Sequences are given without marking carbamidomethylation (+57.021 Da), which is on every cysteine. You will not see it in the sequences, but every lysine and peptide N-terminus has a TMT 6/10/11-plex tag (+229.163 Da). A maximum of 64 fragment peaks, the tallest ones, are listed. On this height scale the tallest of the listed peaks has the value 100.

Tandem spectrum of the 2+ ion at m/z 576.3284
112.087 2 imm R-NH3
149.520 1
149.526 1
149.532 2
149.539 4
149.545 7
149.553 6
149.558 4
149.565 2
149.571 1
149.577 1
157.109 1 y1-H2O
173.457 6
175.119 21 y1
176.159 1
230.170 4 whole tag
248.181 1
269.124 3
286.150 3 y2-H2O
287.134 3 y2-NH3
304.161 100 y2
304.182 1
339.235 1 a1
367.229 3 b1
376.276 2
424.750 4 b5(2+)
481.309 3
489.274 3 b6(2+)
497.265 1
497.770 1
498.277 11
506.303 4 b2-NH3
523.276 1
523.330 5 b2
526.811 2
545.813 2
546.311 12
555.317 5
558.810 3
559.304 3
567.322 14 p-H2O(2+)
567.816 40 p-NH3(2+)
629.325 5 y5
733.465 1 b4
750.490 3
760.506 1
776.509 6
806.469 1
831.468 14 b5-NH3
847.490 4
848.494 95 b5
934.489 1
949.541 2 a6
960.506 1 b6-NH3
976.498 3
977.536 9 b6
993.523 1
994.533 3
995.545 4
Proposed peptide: HRPLDER (high)
Mods: only the fixed ones
Molecular formula: C46[13C]4H83N16[15N]O14
Monoisotopic mass: 1150.6410 Da
Matched intensity: 74%
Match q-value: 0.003
Observed mass: 1150.642 Da
Residues whose order the peaks leave open: P3-L4

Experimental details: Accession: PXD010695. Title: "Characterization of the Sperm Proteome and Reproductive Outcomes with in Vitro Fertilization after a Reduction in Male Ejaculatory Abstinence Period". In terms of species, the sample is from Homo sapiens. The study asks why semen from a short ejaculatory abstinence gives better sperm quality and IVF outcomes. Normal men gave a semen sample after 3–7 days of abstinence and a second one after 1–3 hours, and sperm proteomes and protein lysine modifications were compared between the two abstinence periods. Recorded for this sample: material: sperm from semen; clinical group: normal. Protease: trypsin. Fragmentation was carried out by HCD, with Orbitrap Fusion as the instrument.